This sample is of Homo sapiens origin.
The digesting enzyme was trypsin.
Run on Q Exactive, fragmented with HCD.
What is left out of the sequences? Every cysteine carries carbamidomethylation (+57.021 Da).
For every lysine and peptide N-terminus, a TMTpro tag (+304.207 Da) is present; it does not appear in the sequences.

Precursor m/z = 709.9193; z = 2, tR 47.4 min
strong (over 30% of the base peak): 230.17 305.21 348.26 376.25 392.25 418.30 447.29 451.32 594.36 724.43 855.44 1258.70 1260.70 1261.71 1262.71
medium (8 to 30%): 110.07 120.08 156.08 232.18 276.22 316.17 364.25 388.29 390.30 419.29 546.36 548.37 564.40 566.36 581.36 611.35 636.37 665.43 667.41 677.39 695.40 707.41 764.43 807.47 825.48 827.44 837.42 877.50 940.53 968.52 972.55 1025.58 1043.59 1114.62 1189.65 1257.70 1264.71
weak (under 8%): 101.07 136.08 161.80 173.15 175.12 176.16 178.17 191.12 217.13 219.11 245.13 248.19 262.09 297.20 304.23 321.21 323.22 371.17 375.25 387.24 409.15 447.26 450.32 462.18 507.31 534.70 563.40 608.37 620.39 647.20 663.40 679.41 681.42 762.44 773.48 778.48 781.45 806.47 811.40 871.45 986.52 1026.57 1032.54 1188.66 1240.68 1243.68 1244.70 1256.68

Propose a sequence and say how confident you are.
AAFTCIK
Posterior probability: 99%

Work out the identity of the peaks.
120.08 -> F immonium; 191.12 -> internal AF-28; 219.11 -> internal AF; 262.09 -> internal TC; 305.21 -> whole tag; 348.26 -> a1; 376.25 -> b1; 409.15 -> internal FTC; 419.29 -> a2; 447.29 -> b2; 451.32 -> y1; 564.40 -> y2; 566.36 -> a3; 594.36 -> b3; 667.41 -> a4; 677.39 -> b4-18; 695.40 -> b4; 707.41 -> y3-17; 724.43 -> y3; 807.47 -> y4-18; 825.48 -> y4; 827.44 -> a5; 837.42 -> b5-18; 855.44 -> b5; 940.53 -> a6; 968.52 -> b6; 972.55 -> y5; 1025.58 -> y6-18; 1043.59 -> y6

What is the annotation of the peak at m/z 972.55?
m/z 972.55 = y5; the last 5 residues (FTCIK), charge 1+.

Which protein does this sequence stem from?
E3 ubiquitin-protein ligase HUWE1 (HUWE1, Q7Z6Z7), residues 1248 to 1254.